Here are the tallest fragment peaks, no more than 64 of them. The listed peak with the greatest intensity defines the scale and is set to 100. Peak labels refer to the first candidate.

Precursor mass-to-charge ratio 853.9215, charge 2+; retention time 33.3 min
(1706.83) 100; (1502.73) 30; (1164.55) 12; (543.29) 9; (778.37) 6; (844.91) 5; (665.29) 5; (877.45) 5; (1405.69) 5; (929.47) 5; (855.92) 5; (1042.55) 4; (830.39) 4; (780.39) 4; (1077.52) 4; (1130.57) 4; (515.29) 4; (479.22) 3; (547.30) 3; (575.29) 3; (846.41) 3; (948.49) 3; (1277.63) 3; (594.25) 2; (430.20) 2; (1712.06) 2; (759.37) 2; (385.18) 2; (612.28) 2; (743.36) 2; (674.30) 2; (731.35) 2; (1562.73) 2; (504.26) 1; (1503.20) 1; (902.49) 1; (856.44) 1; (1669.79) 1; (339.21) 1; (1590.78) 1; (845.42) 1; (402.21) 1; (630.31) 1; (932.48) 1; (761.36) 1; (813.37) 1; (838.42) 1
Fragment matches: parent = 1706.83, y14 = 1502.73, y11 = 1164.55, b5 = 543.29, y7 = 778.37, parent-H2O²⁺ = 844.91, y6 = 665.29, y8 = 877.45, y13 = 1405.69, b9 = 929.47, b10 = 1042.55, b8 = 830.39, y15²⁺ = 780.39, y10 = 1077.52, a5 = 515.29, y4 = 479.22, y9 = 948.49, y12 = 1277.63, y5 = 594.25, b4 = 430.20, b7 = 759.37, y14-NH3²⁺ = 743.36, parent-NH3²⁺ = 845.42, y12-H2O²⁺ = 630.31, y7-NH3 = 761.36, b8-NH3 = 813.37
Ranking:
  FGPQLSEAVIADMNSK (confident)
Elemental formula: C74H119N19O25S; Theoretical neutral mass: 1705.8345 Da; Backbone bonds with an ion: 12 of 15; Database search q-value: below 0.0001; Source protein: Endoplasmic reticulum-Golgi intermediate compartment protein (PDIGIT_LOCUS5512, A0A9W4UCJ8); Residues: 252-267; Species: Periconia digitata; Observed mass: 1705.828 Da; Order taken from the database: M13-K16

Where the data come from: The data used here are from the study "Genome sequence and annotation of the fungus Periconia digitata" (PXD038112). This one is from Periconia digitata. Experimental condition: strain: Y3 (CNCM I-4278); material: mycelium. enzyme=trypsin. Instrument of acquisition: timsTOF Pro.